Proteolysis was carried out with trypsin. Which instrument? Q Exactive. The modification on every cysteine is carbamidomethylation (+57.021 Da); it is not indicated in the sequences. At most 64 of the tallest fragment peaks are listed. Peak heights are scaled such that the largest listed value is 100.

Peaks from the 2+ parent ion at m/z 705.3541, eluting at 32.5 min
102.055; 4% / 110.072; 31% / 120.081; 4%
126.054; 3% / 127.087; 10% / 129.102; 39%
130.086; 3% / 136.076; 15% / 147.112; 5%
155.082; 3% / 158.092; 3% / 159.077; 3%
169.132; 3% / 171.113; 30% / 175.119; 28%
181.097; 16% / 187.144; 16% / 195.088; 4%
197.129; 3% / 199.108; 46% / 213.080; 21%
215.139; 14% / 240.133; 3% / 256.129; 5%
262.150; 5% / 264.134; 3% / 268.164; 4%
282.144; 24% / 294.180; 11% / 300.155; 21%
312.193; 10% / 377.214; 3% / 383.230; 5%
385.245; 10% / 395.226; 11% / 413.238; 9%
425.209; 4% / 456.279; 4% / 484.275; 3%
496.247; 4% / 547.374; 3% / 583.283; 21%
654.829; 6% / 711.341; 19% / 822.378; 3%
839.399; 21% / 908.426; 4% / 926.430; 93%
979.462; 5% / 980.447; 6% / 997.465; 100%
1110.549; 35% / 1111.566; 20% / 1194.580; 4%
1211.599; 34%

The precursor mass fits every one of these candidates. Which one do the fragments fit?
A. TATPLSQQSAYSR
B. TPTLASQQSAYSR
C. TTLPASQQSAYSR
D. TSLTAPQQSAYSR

Candidate B, TPTLASQQSAYSR.

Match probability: 0.99
Ions assigned: y9 997.465, y8 926.430, b2 199.108, y10 1110.549, y11 1211.599, a2 171.113, y1 175.119, b3-H2O 282.144, b3 300.155, y5 583.283, y7 839.399, y6 711.341, b2-H2O 181.097, TL-CO internal 187.144, imm. Y 136.076, TL internal 215.139, PTL-H2O internal 294.180, b4-H2O 395.226, a4 385.245, PTL internal 312.193, b4 413.238, y9-NH3 980.447, y12++ 654.829, PTLA internal 383.230, y2 262.150, y9-H2O 979.462, y3 425.209, y4 496.247, y11-NH3 1194.580, a5 456.279, y8-H2O 908.426, y7-NH3 822.378, b5 484.275, TL-H2O internal 197.129, AS internal 159.077, y1-NH3 158.092